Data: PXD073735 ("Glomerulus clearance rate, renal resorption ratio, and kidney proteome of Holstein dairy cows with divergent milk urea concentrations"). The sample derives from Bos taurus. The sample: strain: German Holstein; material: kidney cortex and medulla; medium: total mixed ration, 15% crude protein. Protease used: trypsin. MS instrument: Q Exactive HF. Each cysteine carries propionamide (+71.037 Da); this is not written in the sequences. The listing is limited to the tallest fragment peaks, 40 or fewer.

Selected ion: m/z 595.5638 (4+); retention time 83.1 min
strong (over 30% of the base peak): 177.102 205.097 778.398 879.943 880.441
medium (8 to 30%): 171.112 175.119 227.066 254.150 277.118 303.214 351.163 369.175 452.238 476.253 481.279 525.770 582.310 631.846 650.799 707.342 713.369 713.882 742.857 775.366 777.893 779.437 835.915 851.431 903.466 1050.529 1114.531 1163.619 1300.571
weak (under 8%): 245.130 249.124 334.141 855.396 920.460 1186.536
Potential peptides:
1. AVATVGPISVAIDAGHTSFQFYK	0.90
Modifications: none; Elemental formula: C110H167N27O32; Share of listed intensity explained: 18%; Cleavages seen: 8 of 22; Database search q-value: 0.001
Fragment ions:
b2: 171.112
b6-H2O: 481.279
y11++: 650.799
y12++: 707.342
y20+++: 713.369
y13++: 742.857
y15++: 835.915
y7: 920.460
y9: 1114.531